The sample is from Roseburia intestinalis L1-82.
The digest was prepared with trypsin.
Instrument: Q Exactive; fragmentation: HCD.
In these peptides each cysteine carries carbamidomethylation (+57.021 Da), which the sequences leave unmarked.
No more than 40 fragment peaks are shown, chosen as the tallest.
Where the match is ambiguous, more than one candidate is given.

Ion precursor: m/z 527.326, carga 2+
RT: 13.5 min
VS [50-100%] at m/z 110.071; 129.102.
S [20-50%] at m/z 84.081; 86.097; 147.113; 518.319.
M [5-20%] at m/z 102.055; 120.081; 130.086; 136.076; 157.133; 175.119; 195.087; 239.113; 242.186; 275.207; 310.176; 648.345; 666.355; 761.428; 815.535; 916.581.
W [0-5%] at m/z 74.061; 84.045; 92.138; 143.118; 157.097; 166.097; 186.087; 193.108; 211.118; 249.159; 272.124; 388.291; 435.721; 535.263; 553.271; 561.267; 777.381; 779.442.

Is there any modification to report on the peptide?
Nope.

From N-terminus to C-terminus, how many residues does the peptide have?
Peptide length = 10 residues.

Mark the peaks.
Imm-T = 74.061 | Imm-K-NH3 = 84.081 | Imm-L/I = 86.097 | Imm-H = 110.071 | y1-H2O = 129.102 | y1-NH3 = 130.086 | y1 = 147.113 | a2 = 211.118 | b2 = 239.113 | LK internal = 242.186 | y2 = 275.207 | y3 = 388.291 | precursor-H2O^2+ = 518.319 | b6-H2O = 535.263 | b6 = 553.271 | b7-H2O = 648.345 | b7 = 666.355 | b8-H2O = 761.428 | b8 = 779.442 | y8 = 815.535 | y9 = 916.581

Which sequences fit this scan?
HTGASVLLKK
Confidence: 99%

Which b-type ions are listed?
b2, b6, b7 and b8.

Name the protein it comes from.
Small ribosomal subunit protein uS5 (rpsE, C7GCY7), residues 92 to 101.

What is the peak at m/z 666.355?
Ion b7 is the peak at m/z 666.355: the first 7 residues (HTGASVL), charge 1+.